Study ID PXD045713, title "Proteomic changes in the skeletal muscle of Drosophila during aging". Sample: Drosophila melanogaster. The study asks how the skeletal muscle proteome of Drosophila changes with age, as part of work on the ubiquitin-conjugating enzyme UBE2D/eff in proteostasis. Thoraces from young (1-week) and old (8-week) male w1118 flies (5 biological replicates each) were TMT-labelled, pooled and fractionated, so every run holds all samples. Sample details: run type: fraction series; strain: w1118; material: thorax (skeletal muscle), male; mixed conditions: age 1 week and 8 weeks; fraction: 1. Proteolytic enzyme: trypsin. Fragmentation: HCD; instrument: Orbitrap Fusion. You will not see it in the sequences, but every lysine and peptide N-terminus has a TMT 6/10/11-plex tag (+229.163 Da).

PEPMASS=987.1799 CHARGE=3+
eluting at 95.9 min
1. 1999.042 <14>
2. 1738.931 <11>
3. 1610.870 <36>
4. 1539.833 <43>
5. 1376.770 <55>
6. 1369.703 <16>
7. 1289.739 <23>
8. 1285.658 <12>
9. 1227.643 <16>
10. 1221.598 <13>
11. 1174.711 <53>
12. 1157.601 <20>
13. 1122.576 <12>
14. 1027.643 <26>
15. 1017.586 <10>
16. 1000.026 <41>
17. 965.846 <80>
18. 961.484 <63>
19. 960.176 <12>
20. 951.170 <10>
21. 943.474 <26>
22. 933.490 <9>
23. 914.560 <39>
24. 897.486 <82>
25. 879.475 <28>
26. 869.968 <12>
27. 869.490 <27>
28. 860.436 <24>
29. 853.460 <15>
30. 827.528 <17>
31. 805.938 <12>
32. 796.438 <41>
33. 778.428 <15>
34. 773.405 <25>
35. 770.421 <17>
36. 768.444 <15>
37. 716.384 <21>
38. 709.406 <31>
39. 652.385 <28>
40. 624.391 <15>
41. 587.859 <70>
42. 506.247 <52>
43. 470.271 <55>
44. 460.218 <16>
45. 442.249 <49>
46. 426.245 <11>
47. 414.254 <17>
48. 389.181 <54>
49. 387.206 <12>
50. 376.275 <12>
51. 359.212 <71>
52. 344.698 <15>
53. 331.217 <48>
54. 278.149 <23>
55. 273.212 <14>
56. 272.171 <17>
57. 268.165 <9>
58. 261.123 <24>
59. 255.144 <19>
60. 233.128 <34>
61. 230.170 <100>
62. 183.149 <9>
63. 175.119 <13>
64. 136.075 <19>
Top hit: EM[+15.9949]PLGSTPYQAYSDFLSKPTPR
Certainty: confident, 99%
Close rivals: -
Modifications: oxidation on M2 | Calculated mass: 2958.5203 Da | Error: -0.8 ppm | Intensity explained: 85% | Cleavages seen: 18 of 21 | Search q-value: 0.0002 | Protein match: Small ribosomal subunit protein uS5 (RpS2, P31009) | Protein positions: 241-262 | Taxon: Drosophila melanogaster
Annotation:
y1: 175.12
y2: 272.17
y4: 470.27
y5: 827.53
y6: 914.56
y7: 1027.64
y8: 1174.71
y8²⁺: 587.86
y9: 1289.74
y10: 1376.77
y11: 1539.83
y11²⁺: 770.42
y12: 1610.87
y12²⁺: 805.94
y13: 1738.93
y13²⁺: 869.97
y15: 1999.04
y15²⁺: 1000.03
y18²⁺: 1122.58
y20²⁺: 1227.64
b1: 359.21
b2: 506.25
b4: 716.38
b5: 773.41
b6: 860.44
b7: 961.48
b9: 1221.60
y2-NH3: 255.14
b2-CH4SO: 442.25
b4-CH4SO: 652.39
b5-CH4SO: 709.41
b6-CH4SO: 796.44
b7-CH4SO: 897.49
b7-H2O: 943.47
b9-CH4SO: 1157.60
b10-CH4SO: 1285.66
a1: 331.22
a7: 933.49
parent-CH4SO³⁺: 965.85
int PY-CO: 233.13
int PY: 261.12
int PLG: 268.17
int PYQ: 389.18
int PYQA: 460.22
imm(Y): 136.08
whole tag: 230.17